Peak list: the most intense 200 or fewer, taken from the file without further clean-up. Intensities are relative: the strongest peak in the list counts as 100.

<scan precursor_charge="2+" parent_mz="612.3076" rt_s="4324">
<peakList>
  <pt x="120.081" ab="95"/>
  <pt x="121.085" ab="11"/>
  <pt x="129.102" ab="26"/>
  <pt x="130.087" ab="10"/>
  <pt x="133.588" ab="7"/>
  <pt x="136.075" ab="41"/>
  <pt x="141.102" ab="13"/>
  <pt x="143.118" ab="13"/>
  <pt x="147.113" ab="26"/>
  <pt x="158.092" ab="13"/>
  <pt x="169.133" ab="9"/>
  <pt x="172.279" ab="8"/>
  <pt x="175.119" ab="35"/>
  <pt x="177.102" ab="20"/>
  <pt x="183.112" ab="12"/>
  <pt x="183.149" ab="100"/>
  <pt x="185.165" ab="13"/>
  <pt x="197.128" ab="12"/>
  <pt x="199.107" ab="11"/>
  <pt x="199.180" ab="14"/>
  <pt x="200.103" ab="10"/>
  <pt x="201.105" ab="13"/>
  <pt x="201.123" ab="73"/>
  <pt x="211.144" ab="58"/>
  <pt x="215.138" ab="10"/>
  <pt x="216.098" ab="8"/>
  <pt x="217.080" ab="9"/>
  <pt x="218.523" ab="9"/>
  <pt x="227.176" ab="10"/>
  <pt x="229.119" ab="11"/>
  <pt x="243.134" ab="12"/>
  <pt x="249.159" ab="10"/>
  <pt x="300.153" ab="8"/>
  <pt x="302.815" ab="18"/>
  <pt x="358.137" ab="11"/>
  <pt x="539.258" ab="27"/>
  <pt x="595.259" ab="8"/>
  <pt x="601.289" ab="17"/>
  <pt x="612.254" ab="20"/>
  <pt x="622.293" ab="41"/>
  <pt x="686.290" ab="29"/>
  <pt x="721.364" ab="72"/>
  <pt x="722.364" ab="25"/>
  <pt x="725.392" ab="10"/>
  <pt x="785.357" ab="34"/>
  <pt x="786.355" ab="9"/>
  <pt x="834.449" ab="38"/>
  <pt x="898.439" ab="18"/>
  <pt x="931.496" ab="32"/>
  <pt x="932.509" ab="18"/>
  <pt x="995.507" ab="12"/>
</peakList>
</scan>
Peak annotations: 175.119 = y(1) +R | 539.258 = y(4) +SNY | 686.290 = y(5) +M(+15.99) | 785.357 = y(6) +V | 898.439 = y(7) +L | 995.507 = y(8) +P | 229.119 = b(2) +DL | 158.092 = y(1)-NH3 | 622.293 = y(5)-CH4SO | 721.364 = y(6)-CH4SO | 834.449 = y(7)-CH4SO | 931.496 = y(8)-CH4SO | 201.123 = a(2) | 136.075 = Imm-Y | 722.364 = y(6)-CH4SO iso1 | 786.355 = y(6) iso1
Ranked matches:
* DLPLVM(+15.99)SNYR (0.99)
Precursor error: -0.8 ppm
Share of listed intensity explained: 44%
Cleavages seen: 6 of 9
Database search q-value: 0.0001
Source protein: Carbamoyl phosphate synthase small chain (carA, B4F2U0)
Taxon: Proteus mirabilis
Observed mass: 1222.601 Da
Order not fixed by the main ion series: D1-L2, S7-Y9

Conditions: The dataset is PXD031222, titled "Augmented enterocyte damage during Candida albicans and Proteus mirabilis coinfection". The study covers Candida albicans and Proteus mirabilis HI4320. Sample details: strain: HI4320; medium: KBM cell culture medium; treatment: none (unconditioned medium); time: 5 h. Proteolysis: trypsin. Instrument: Q Exactive HF.